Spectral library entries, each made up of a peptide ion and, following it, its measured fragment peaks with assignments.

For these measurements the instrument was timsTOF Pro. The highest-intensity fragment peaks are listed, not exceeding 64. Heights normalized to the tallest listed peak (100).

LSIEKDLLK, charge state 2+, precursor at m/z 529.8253
  201.1239, 10 (b(2))
  217.0827, 11
  229.1150, 11
  243.1298, 19
  243.1690, 18 (y(2)-NH3)
  258.1434, 18
  260.1964, 18 (y(2))
  261.1966, 13
  270.1796, 10
  287.0552, 12
  322.1794, 10
  329.6910, 20
  342.2001, 16 (internal DLL)
  355.1577, 10
  357.2100, 21
  373.1697, 15 (internal EKD)
  373.2795, 15 (y(3))
  383.2649, 9
  385.2039, 13
  401.1371, 10
  414.2714, 14
  424.2899, 13
  429.7704, 14 (y(7)++)
  432.2459, 11
  440.2496, 16
  442.3019, 9
  458.2607, 11 (internal SIEK)
  468.2436, 39
  470.2975, 16 (y(4)-H2O)
  470.5972, 9
  473.2844, 44 (y(8)++)
  486.2596, 20 (internal IEKD)
  486.3598, 19
  495.2493, 10
  539.3107, 9
  556.2946, 10
  564.3188, 9
  571.3417, 15 (b(5))
  573.2847, 67
  581.3274, 36
  598.3952, 20 (y(5)-H2O)
  599.3363, 32
  601.2866, 10
  601.3851, 25
  602.3962, 11
  622.2698, 11
  658.4185, 11
  686.3690, 100 (b(6))
  687.3815, 17
  694.4185, 12
  695.3890, 9
  715.2809, 11
  727.4315, 54 (y(6)-H2O)
  729.4844, 55
  740.2646, 9
  771.4617, 16 (a(7))
  799.4595, 14 (b(7))
  800.4593, 26
  814.5079, 11
  840.5149, 24 (y(7)-H2O)
  840.5353, 14
  841.5002, 11 (y(7)-NH3)
  858.5323, 34 (y(7))
  859.5288, 42
Assignment confidence: 95%

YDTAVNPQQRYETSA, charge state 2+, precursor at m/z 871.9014
  270.1098, 11
  279.0965, 20 (b(2))
  299.1392, 9
  336.1193, 10
  359.1903, 10
  362.1364, 43 (b(3)-H2O)
  380.1452, 54 (b(3))
  386.1982, 11
  387.1906, 12
  389.1639, 15 (y(4)-H2O)
  389.1747, 19
  423.1847, 19 (a(4))
  433.1679, 66 (b(4)-H2O)
  433.2022, 15
  435.1939, 14
  451.1799, 100 (b(4))
  453.7209, 10
  504.2401, 12
  505.2258, 13
  522.2556, 37 (a(5))
  530.1859, 12
  532.2429, 20 (b(5)-H2O)
  533.2354, 15
  540.2598, 24 (y(9)++)
  545.1384, 9
  550.2499, 76 (b(5))
  552.7490, 13
  565.2249, 35
  570.2388, 14 (y(5))
  571.2640, 10
  587.7798, 11
  601.2596, 9
  606.2762, 10
  619.2729, 21
  636.2983, 13 (a(6))
  646.2798, 12 (b(6)-H2O)
  647.2686, 36 (b(6)-NH3)
  647.2874, 13
  647.3124, 39
  655.3193, 21
  664.2974, 70 (b(6))
  668.2805, 16
  669.8003, 14
  670.8527, 13
  688.3251, 13
  722.6317, 10
  726.3401, 37 (y(6))
  733.3348, 21 (b(12)++)
  733.8448, 34
  757.8245, 14
  774.8467, 10 (b(13)-H2O++)
  775.3502, 18 (b(13)-NH3++)
  776.8615, 16
  783.8620, 38 (b(13)++)
  817.9685, 11
  824.7178, 11
  828.3668, 12
  837.3829, 16 (y(7)-NH3)
  841.8831, 11
  854.3943, 20 (y(7))
  862.8948, 13 (precursor-H2O++)
  891.4587, 9
  1079.4982, 35 (y(9))
  1193.5585, 18 (y(10))
Assignment confidence: 99%

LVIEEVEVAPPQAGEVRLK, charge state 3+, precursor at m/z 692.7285
  202.1010, 5
  214.1644, 13
  243.1298, 9
  259.0923, 11
  326.2387, 6 (b(3))
  327.2070, 6
  328.1825, 8
  341.1555, 6
  344.1830, 5
  414.1961, 7
  429.2234, 6
  434.7090, 6
  455.2853, 15 (b(4))
  463.7346, 6
  471.2484, 7
  486.7621, 6
  487.2010, 12 (internal EEVE)
  487.2245, 11
  499.2957, 6 (y(9)++)
  511.6296, 5
  516.7917, 6
  535.6866, 6
  540.2232, 6
  547.8193, 100 (y(10)++)
  555.8130, 7
  559.2481, 5
  559.5565, 5
  560.7873, 6
  570.3151, 7
  583.3339, 10 (y(11)++)
  583.8366, 10 (y(11)++ isotope)
  584.3275, 11 (b(5))
  586.2709, 10
  600.2739, 5
  604.3262, 7
  604.8477, 5
  621.2432, 6
  633.3743, 5
  635.3091, 6
  644.0906, 9
  650.6462, 6
  658.3068, 7
  683.3967, 7 (b(6))
  686.7144, 8 (precursor-H2O+++)
  687.3486, 8
  694.3437, 7
  694.6252, 14
  697.8794, 5
  697.8931, 16
  699.3535, 16
  701.4270, 14 (y(6))
  746.9306, 9 (y(14)++)
  755.3743, 7
  772.4670, 7 (y(7))
  811.4395, 6 (y(15)++)
  811.9481, 14
  875.9641, 10 (y(16)++)
  912.5021, 6
  933.0231, 10
  998.5679, 6
  998.5869, 12
  1033.5027, 10
  1094.6143, 10
  1094.6406, 9 (y(10))
Assignment confidence: 99%